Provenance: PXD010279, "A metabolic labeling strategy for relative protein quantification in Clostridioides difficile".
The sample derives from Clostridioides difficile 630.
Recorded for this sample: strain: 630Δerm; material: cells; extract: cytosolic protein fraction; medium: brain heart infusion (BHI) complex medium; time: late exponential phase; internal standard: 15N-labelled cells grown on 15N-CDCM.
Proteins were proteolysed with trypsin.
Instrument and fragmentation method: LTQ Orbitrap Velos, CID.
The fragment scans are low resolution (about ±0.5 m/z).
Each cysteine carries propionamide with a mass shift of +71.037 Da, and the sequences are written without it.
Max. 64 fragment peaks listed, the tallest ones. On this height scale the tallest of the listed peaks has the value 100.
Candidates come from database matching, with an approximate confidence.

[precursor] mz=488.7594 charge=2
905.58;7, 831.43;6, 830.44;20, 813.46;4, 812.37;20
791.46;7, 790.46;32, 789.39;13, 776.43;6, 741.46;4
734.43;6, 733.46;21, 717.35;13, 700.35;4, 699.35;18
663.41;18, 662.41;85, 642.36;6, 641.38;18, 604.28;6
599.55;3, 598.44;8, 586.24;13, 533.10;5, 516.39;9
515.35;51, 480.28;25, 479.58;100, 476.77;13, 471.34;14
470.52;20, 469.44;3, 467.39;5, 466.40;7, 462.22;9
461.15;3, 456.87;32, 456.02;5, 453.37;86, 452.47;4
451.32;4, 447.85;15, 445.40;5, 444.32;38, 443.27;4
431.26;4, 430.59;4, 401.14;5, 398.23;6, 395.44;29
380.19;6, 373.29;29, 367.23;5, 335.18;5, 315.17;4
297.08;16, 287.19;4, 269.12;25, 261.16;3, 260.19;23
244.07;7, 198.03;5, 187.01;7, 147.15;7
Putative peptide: AN[Deamidated]GAM[Oxidation]AALLK, probability 99%
Molecular formula: C41H73N11O14S
Theoretical neutral mass: 975.5059 Da
Share of listed intensity explained: 68%
Backbone bonds with an ion: 9 of 9
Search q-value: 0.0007
Protein: Formate--tetrahydrofolate ligase (fhs, Q189R2)
Protein's organism: Clostridioides difficile
Order not fixed by the main ion series: none
Annotated peaks:
* 147.15 = y1+
* 187.01 = b2+
* 244.07 = b3+
* 260.19 = y2+
* 287.19 = a4+
* 297.08 = b4-H2O+
* 315.17 = b4+
* 367.23 = y7++
* 373.29 = y3+
* 444.32 = y4+
* 445.40 = y4+ isotope
* 453.37 = y9++
* 462.22 = b5+
* 479.58 = parent-H2O++
* 515.35 = y5+
* 516.39 = y5+ isotope
* 533.10 = b6+
* 586.24 = b7-H2O+
* 604.28 = b7+
* 662.41 = y6+
* 663.41 = y6+ isotope
* 699.35 = b8-H2O+
* 717.35 = b8+
* 733.46 = y7+
* 734.43 = y7+ isotope
* 790.46 = y8+
* 791.46 = y8+ isotope
* 812.37 = b9-H2O+
* 830.44 = b9+
* 831.43 = b9+ isotope
* 905.58 = y9+